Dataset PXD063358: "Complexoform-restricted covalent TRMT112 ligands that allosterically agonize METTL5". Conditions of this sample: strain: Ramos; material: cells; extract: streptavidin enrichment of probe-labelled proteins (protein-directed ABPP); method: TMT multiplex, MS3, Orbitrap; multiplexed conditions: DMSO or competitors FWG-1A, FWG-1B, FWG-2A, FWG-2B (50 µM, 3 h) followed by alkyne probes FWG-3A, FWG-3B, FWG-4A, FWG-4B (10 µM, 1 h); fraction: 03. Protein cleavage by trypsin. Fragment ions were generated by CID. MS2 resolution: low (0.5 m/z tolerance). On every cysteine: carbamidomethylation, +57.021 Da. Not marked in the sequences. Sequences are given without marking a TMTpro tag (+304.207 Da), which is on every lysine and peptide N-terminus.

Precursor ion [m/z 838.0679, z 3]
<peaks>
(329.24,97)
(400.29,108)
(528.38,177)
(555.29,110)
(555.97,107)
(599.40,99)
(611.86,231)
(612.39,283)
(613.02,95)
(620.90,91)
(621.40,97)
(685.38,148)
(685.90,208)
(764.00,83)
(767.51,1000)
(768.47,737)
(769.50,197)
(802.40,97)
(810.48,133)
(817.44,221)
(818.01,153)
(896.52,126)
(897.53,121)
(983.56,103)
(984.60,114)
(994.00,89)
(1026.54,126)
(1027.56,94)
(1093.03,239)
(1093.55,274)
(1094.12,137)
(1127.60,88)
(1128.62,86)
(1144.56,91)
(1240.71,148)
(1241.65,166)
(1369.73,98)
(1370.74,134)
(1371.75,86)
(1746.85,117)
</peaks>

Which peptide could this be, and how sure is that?
QTFESETLECSEPAAQAGPR (very strong, 99%)

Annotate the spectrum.
y8 = 767.51, y5 = 528.38, b8 = 1240.71, b4 = 810.48, y9 = 896.52, b6 = 1026.54, y4 = 400.29, y10 = 983.56, y6 = 599.40, b9 = 1369.73, y3 = 329.24, b6+i = 1027.56, b8(2+) = 620.90, b7 = 1127.60

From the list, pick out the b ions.
b4, b6, b7, b8 and b9.

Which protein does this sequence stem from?
Dedicator of cytokinesis protein 8 (DOCK8, Q8NF50), residues 161 to 180.

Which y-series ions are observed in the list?
y3, y4, y5, y6, y8, y9 and y10.